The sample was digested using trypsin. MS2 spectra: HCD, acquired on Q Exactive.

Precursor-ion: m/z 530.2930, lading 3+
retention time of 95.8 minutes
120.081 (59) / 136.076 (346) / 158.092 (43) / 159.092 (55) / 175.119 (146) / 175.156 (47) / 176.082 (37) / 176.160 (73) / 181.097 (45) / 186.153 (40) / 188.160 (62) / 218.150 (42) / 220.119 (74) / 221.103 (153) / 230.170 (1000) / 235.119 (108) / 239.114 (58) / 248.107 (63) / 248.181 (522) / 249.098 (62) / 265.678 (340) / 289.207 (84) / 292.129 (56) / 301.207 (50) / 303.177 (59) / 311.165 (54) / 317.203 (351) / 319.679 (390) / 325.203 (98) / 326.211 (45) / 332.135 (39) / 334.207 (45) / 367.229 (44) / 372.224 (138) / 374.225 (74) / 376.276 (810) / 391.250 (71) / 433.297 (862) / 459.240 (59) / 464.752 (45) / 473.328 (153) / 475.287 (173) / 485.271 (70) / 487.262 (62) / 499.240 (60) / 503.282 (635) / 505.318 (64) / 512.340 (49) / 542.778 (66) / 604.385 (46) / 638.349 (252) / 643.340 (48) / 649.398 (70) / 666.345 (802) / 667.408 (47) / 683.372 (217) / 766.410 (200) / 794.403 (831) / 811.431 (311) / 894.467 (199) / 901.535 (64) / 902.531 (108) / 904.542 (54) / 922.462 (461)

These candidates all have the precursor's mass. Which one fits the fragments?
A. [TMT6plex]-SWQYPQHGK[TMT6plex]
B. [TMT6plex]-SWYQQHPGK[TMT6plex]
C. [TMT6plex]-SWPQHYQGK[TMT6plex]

Answer: B
Totals of matched b and y ions: 5 for A, 10 for B and 4 for C.

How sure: 99%
Matched peaks:
imm. Y 136.076
imm. W 159.092
tag ion 230.170
int HP 235.119
y3(2+) 265.678
a1 289.207
int YQ 292.129
b1 317.203
y4(2+) 334.207
y1 376.276
y2 433.297
a2 475.287
b2-H2O 485.271
b2 503.282
y3-H2O 512.340
a3 638.349
y4-H2O 649.398
b3 666.345
y4 667.408
a4 766.410
b4 794.403
a5 894.467
b5 922.462